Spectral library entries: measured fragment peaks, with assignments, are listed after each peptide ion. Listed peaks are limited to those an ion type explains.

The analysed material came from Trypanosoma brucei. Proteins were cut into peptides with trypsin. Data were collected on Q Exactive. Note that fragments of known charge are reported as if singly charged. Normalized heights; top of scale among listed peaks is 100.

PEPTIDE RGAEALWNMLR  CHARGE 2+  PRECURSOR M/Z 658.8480
104.053 2 immonium M
157.109 1 y_1-H2O
159.092 8 immonium W
175.119 6 y_1
414.209 1 b_4
598.331 2 b_6
898.454 2 b_8
903.488 1 y_7
1029.499 2 b_9
1142.569 2 b_10
1160.590 2 y_10
1316.691 100 parent
Est. probability: 99%

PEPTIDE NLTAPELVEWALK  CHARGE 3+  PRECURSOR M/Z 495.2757
129.102 16 y_1-H2O
130.087 19 y_1-NH3
147.113 27 y_1
200.139 100 a_2
227.102 26 int. PE
228.135 27 b_2
311.172 50 b_3-H2O
331.237 25 y_3
340.187 24 int. PEL
382.210 53 b_4-H2O
387.169 13 int. EWA
517.316 34 y_4
628.351 17 y_5-H2O
646.356 87 y_5
745.422 79 y_6
858.507 15 y_7
Est. probability: 99%

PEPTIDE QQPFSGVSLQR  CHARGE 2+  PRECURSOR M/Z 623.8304
101.072 10 a_1
120.081 19 immonium F
175.119 21 y_1
239.114 19 b_2-H2O
240.098 11 b_2-NH3
257.125 10 b_2
495.772 9 y_9^2+
496.277 9 y_9^2+ isotope
503.295 13 y_4
659.385 12 y_6
746.412 35 y_7
893.487 9 y_8
990.538 100 y_9
Est. probability: 99%

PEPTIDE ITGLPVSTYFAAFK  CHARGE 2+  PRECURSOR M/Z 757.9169
120.081 2 immonium F
129.103 2 y_1-H2O
147.113 2 y_1
159.077 2 int. TG
187.144 13 a_2
197.129 19 b_2-H2O
215.139 19 b_2
244.166 5 a_3
254.150 69 b_3-H2O
266.150 1 int. PVS-H2O
272.161 38 b_3
284.161 4 int. PVS
290.149 1 int. FAA
294.181 4 y_2
357.250 30 a_4
365.218 3 y_3
369.215 1 int. TGLP
385.248 3 b_4
436.256 7 y_4
453.214 1 int. YFAA
548.276 4 int. PVSTY
583.325 9 y_5
695.339 4 int. PVSTYF
746.388 5 y_6
847.435 6 y_7
934.468 28 y_8
1033.535 8 y_9
1112.579 4 y_10-H2O
1130.589 100 y_10
1300.692 7 y_12
1401.740 2 y_13
Est. probability: 99%

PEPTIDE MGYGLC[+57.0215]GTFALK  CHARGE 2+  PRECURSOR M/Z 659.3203
104.053 33 immonium M
120.081 7 immonium F
129.103 12 y_1-H2O
130.087 9 y_1-NH3
133.043 5 immonium C(cam)
136.076 100 immonium Y
143.118 9 int. GL-CO
147.113 19 y_1
161.075 5 a_2
171.113 3 int. GL
189.070 23 b_2
193.098 11 int. GY-CO
221.092 14 int. GY
260.198 10 y_2
278.114 16 int. GYG
301.097 2 int. C[+57.0215]GT-H2O
319.108 4 int. C[+57.0215]GT
324.137 3 a_3
331.234 10 y_3
352.133 9 b_3
377.183 5 int. GTFA
391.199 4 int. GYGL
409.156 7 b_4
478.304 10 y_4
494.246 8 a_5
522.238 3 b_5
579.350 5 y_5
636.373 32 y_6
778.398 2 y_7-H2O
779.382 4 y_7-NH3
796.403 74 y_7
909.485 3 y_8
966.509 64 y_9
1129.573 13 y_10
1186.595 23 y_11
Est. probability: 99%

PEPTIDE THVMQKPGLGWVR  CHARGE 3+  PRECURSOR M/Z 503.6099
101.072 17 immonium Q
104.053 10 immonium M
110.072 34 immonium H
158.092 7 y_1-NH3
159.092 10 immonium W
175.120 36 y_1
239.114 42 b_2
338.183 23 b_3
517.290 12 y_4
687.394 20 y_6
784.448 100 y_7
1407.773 12 y_12
Est. probability: 99%